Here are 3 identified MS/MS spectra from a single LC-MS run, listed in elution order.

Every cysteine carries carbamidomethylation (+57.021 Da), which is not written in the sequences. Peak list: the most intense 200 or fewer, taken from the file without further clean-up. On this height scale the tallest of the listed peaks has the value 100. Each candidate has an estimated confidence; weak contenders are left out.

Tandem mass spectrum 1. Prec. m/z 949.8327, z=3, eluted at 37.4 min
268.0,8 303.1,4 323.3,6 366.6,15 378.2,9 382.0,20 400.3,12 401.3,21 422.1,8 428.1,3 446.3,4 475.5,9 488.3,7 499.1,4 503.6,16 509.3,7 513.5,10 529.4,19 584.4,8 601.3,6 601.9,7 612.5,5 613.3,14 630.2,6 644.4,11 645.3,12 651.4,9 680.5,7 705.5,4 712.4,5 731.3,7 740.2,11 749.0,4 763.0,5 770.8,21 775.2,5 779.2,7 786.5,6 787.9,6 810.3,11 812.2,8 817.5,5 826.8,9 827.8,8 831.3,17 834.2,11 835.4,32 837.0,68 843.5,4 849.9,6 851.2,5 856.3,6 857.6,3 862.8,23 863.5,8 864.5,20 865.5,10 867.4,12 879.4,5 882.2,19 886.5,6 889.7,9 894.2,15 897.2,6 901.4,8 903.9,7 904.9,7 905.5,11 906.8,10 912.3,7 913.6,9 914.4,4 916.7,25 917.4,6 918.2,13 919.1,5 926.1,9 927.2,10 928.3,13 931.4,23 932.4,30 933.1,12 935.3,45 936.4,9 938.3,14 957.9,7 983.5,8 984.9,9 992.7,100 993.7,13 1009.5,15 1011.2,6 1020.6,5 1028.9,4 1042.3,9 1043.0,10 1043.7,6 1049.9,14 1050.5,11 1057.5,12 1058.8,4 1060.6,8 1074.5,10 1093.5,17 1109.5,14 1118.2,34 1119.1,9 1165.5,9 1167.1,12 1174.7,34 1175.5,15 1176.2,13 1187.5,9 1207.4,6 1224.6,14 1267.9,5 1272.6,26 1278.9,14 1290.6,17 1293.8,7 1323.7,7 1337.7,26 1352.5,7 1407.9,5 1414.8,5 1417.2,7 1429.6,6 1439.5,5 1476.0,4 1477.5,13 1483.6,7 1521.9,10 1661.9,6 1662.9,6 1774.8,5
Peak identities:
  303.1 y(2) +QR
  644.4 y(5) +DLI
  931.4 y(8) +TGE
  1060.6 y(9) +E
  1290.6 y(11) +DD
  1661.9 y(15)
  831.3 y(15)++
  992.7 y(18)++ +PPK
  1049.9 y(19)++ +N
  1118.2 y(20)++ +H
  1174.7 y(21)++ +L
  1224.6 y(22)++ +V
  916.7 y(24)+++ +YH
  400.3 b(3) +VYH
  612.5 b(5) +VL
  863.5 b(7) +HN
  1057.5 b(9) +PP
  894.2 b(16)++
  1009.5 b(18)++ +ET
  731.3 b(6)-H2O
  835.4 a(7)
  932.4 a(8)
  529.4 y(4) or b(9)++
  1272.6 b(23)++ or y(11)-H2O
  1662.9 y(15) iso1
Top candidate: VYHVLHNPPKVSGKDDETGEDLIQR as its M+1 isotope
Match confidence: fairly high
Not ruled out: VYHVLHN(deam)PPKVSGKDDETGEDLIQR (very low)
The 1 Da shift has two readings: isotope or deamidation.
Modifications: none
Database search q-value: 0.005
Precursor neutral mass: 2846.476 Da (M+1 peak)

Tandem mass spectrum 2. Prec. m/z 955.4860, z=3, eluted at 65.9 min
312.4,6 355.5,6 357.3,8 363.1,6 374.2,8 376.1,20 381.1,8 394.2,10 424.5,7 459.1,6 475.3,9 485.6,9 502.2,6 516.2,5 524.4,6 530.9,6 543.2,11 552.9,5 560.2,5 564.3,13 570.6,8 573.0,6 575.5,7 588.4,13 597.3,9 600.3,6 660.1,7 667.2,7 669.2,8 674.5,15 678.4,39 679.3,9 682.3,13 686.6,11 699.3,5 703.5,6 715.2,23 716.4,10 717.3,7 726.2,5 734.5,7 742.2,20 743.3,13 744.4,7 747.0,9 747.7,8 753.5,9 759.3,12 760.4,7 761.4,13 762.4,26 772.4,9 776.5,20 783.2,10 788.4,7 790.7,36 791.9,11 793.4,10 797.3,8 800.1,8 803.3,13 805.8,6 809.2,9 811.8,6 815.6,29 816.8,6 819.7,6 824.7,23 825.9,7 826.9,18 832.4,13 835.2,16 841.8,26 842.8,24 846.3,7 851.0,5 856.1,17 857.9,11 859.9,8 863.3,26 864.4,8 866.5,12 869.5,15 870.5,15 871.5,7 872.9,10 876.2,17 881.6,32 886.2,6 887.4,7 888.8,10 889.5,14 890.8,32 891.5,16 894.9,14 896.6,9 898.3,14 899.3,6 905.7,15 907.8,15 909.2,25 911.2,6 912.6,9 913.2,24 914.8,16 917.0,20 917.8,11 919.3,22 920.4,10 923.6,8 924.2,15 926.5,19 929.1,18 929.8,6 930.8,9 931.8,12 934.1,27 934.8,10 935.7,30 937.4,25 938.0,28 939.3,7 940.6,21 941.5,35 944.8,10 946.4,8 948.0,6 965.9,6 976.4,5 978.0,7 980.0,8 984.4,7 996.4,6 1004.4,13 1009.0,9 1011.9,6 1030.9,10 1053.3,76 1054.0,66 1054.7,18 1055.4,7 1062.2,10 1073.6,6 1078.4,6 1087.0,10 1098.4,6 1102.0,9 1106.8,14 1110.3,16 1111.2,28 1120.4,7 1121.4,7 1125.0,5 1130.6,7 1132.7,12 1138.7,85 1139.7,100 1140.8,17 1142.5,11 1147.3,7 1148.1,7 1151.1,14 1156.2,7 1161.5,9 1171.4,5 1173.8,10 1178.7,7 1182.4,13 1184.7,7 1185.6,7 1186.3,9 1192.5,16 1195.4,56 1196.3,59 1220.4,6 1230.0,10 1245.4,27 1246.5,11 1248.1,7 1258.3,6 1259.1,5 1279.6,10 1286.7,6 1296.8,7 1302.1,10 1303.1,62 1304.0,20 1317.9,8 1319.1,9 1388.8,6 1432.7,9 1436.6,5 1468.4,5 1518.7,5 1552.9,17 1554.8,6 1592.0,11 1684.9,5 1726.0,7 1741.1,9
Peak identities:
  790.7 y(13)++
  890.8 y(15)++ +EA
  948.0 y(16)++ +D
  1004.4 y(17)++ +I
  1053.3 y(18)++ +P
  1110.3 y(19)++ +N
  1138.7 y(20)++ +G
  1195.4 y(21)++ +L
  1302.1 y(23)++ +DV
  376.1 b(3) +IM(ox)D
  475.3 b(4) +V
  588.4 b(5) +L
  759.3 b(7) +GN
  776.5 b(15)++
  869.5 b(17)++ +GE
  934.1 b(18)++ +E
  881.6 y(15)-H2O++
  941.5 a(9)
  760.4 b(7) iso1
Top candidate: IM(ox)DVLGNPIDEAGPIGEEERWTIHR as its M+1 isotope
Match confidence: fairly high
Modifications: oxidation on M2
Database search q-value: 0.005
Precursor neutral mass: 2863.436 Da (M+1 peak)

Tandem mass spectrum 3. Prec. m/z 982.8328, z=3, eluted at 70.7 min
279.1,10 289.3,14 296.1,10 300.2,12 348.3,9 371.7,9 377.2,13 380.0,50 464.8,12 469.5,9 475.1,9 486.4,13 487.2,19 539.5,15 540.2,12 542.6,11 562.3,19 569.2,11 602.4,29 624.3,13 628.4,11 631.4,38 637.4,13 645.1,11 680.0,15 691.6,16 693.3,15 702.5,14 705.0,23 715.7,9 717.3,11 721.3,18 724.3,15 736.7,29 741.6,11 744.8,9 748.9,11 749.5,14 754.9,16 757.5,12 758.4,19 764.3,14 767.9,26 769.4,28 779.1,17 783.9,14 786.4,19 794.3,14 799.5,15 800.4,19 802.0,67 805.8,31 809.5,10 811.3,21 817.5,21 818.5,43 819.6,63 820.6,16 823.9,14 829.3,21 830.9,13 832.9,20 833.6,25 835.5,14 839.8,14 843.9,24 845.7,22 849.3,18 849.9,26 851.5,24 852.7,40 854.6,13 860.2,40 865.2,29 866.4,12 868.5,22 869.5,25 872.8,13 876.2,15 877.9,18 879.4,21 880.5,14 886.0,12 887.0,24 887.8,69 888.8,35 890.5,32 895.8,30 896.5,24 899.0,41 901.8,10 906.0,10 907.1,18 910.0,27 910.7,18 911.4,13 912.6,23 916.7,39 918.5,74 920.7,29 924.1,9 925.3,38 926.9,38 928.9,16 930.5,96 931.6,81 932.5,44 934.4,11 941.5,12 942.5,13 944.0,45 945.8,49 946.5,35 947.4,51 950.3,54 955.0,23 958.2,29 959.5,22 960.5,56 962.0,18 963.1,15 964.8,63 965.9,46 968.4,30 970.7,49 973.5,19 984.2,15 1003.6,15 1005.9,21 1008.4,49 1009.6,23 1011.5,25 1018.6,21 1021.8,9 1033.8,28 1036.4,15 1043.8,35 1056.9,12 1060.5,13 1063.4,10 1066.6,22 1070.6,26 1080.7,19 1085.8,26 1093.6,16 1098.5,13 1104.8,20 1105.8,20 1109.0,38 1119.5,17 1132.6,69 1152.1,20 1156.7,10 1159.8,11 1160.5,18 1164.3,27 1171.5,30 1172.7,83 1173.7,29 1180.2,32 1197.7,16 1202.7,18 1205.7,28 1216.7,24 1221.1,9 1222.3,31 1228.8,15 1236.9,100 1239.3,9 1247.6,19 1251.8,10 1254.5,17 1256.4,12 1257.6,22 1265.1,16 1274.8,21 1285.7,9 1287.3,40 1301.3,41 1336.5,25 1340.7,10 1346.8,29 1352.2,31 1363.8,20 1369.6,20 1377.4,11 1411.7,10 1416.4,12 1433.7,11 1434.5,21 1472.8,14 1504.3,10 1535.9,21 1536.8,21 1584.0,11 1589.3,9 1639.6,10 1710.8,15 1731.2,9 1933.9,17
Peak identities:
  946.5 y(8)
  1003.6 y(9) +G
  1132.6 y(10) +E
  1247.6 y(11) +D
  1433.7 y(13) +AD
  717.3 y(13)++
  809.5 y(15)++ +IA
  1008.4 y(19)++
  1285.7 y(24)++
  289.3 b(2) +CK
  930.5 b(8)
  849.9 b(16)++
  1109.0 b(21)++
  1216.7 b(23)++ +ES
  1066.6 b(10)-H2O
  799.5 y(7)-H2O or b(7)-H2O
  817.5 y(7) or b(7)
Top candidate: CKSTINLIPGDEIAADDEGESESLLLR as its M+1 isotope
Match confidence: fairly high
Modifications: only the fixed ones
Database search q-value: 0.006
Precursor neutral mass: 2945.477 Da (M+1 peak)

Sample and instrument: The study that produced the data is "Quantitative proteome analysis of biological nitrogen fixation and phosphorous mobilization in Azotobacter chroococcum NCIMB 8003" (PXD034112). Conditions of this sample: organism: Azotobacter chroococcum; strain: NCIMB 8003; material: cells. The protease here was trypsin. The instrument was Orbitrap Fusion, and the fragmentation method was CID. Fragment masses are of low resolution, good to about 0.5 m/z.